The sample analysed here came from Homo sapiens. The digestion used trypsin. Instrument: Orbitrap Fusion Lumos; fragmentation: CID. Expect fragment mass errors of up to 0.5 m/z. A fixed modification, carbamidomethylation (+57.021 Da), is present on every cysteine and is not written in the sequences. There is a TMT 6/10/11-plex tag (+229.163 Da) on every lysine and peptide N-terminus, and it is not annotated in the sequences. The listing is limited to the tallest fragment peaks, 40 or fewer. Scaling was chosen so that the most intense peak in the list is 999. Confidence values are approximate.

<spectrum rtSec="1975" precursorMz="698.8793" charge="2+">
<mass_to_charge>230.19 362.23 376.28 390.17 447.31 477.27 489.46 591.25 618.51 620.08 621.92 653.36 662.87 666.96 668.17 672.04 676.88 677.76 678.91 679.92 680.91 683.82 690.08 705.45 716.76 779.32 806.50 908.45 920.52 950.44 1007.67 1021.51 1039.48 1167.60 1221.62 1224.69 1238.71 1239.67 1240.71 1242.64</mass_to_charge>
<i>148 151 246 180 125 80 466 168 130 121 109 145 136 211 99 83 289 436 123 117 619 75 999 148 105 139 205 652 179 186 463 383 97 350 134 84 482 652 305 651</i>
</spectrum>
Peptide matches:
1) CSNTSELK, 0.99
Modifications: only the fixed ones
Chemical formula: C52[13C]8H103N13[15N]2O20S
Mass error: +0.5 ppm
Matched intensity: 44%
Backbone bonds with an ion: 7 of 7
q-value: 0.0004
Source protein: Breast cancer type 1 susceptibility protein (BRCA1, P38398)
Residues: 712-719
Species: Homo sapiens
Interpreted peaks: a1 = 362.23, y1 = 376.28, b1 = 390.17, b2 = 477.27, y2 = 489.46, b3 = 591.25, y3 = 618.51, prec-H2O++ = 690.08, y4 = 705.45, b5 = 779.32, y5 = 806.50, b6 = 908.45, y6 = 920.52, y7 = 1007.67, b7 = 1021.51